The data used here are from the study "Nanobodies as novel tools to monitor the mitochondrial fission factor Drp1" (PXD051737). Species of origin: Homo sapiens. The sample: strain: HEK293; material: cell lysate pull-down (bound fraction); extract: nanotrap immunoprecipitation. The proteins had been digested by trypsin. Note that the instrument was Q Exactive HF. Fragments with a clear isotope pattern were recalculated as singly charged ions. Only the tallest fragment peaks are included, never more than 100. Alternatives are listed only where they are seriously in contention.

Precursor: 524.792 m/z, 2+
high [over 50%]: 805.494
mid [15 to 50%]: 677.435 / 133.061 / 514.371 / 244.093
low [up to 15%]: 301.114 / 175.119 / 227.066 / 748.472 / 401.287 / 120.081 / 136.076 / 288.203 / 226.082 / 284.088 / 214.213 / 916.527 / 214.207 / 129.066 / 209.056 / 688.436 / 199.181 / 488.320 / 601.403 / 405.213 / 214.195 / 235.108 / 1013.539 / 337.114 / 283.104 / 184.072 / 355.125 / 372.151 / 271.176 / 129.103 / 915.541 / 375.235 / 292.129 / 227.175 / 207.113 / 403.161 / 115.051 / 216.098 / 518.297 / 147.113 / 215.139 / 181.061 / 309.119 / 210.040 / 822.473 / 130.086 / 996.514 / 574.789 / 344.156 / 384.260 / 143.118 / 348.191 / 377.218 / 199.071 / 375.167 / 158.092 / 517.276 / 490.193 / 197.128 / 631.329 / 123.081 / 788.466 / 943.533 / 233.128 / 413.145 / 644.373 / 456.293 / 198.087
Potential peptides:
1) DQGAYLILR, probability 99%
Mods: none | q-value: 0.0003 | Protein match: Protein HGH1 homolog (HGH1, Q9BTY7) | Residues: 308-316 | Species: Homo sapiens | Neutral mass: 1047.569 Da | Residues whose order the peaks leave open: D1-Q2
Assignments:
  175.12 y1
  288.20 y2
  401.29 y3
  514.37 y4
  677.44 y5
  748.47 y6
  805.49 y7
  244.09 b2
  301.11 b3
  372.15 b4
  158.09 y1-NH3
  271.18 y2-NH3
  384.26 y3-NH3
  788.47 y7-NH3
  916.53 y8-NH3
  226.08 b2-H2O
  227.07 b2-NH3
  283.10 b3-H2O
  284.09 b3-NH3
  355.13 b4-NH3
  216.10 a2
  344.16 a4
  129.07 internal-GA
  199.18 internal-LI-CO
  207.11 internal-AY-CO
  227.18 internal-LI
  235.11 internal-AY
  292.13 internal-GAY
  348.19 internal-AYL
  405.21 internal-GAYL
  136.08 immonium Y